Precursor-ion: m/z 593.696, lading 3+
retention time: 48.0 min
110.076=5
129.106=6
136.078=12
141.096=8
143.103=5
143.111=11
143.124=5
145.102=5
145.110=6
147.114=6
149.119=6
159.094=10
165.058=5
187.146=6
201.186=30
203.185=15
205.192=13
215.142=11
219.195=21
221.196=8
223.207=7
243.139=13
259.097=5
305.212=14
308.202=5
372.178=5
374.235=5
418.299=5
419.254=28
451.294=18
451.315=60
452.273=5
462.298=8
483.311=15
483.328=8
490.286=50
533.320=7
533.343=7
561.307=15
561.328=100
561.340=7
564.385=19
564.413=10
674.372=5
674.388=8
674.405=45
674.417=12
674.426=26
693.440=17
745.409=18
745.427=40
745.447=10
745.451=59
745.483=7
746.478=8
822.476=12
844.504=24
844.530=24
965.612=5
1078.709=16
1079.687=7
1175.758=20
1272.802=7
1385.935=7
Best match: [+304.2054]-NAAIAVLEELK[+304.2054]
Posterior probability: 0.99
Chemical formula: C66[13C]14H139N19[15N]2O23; Matched intensity: 41%; Protein match: DRBM domain-containing protein (STAU1, A0ABI7ZM22); Location: 357-367; Organism: Felis catus; Measured neutral mass: 1778.066 Da; Order taken from the database: none
Explained peaks: {"561.328": "b3", "451.315": "y1", "745.451": "b5", "490.286": "b2", "419.254": "b1", "844.530": "b6", "693.440": "y3", "305.212": "whole tag", "822.476": "y4", "674.417": "b4", "564.413": "y2", "462.298": "a2", "533.343": "a3", "372.178": "LEE internal"}

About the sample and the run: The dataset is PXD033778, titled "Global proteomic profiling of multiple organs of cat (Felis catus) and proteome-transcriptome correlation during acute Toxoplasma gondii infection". Organism: Felis catus. Conditions of this sample: time: 7 days post-infection. The peptides result from digestion with trypsin. Spectrometer: TripleTOF 5600.